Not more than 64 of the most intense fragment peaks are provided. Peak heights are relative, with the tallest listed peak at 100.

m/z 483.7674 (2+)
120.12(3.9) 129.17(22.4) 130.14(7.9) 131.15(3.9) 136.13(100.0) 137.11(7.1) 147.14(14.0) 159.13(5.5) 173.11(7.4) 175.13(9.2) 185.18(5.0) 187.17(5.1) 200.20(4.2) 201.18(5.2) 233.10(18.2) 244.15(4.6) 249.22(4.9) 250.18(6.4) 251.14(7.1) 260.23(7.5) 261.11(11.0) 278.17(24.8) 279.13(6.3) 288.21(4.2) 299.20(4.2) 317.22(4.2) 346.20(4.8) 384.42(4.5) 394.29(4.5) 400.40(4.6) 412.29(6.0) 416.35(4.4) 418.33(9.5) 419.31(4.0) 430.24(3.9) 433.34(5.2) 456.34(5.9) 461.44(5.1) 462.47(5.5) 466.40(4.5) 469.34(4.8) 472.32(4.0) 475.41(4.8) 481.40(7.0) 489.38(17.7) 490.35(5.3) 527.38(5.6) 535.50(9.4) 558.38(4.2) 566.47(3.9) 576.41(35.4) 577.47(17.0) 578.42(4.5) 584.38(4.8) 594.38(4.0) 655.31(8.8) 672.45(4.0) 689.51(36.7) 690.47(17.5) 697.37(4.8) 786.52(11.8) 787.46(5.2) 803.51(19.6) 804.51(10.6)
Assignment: YNLSAGTIK (confident, 99%)
Molecular formula: C43H71N11O14
Mass error: +2.1 ppm
Share of listed intensity explained: 45%
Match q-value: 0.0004
Measured neutral mass: 965.520 Da
Residues the ladder does not order: G6-I8
Explained peaks: 147.14 (y1) | 418.33 (y4) | 489.38 (y5) | 576.41 (y6) | 689.51 (y7) | 803.51 (y8) | 278.17 (b2) | 129.17 (y1-H2O) | 400.40 (y4-H2O) | 472.32 (y5-NH3) | 558.38 (y6-H2O) | 672.45 (y7-NH3) | 786.52 (y8-NH3) | 261.11 (b2-NH3) | 250.18 (a2) | 490.35 (y5 13C) | 577.47 (y6 13C) | 690.47 (y7 13C) | 787.46 (y8-NH3 13C) | 804.51 (y8 13C)

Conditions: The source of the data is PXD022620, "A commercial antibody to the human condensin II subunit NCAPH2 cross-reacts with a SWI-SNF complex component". Source organism: Homo sapiens. Sample conditions: extract: on-bead tryptic digest of immunoprecipitate; method: Orbitrap Fusion. Proteolysis: trypsin. The spectra were recorded with HCD fragmentation. The fragment scans are low resolution (about ±0.5 m/z).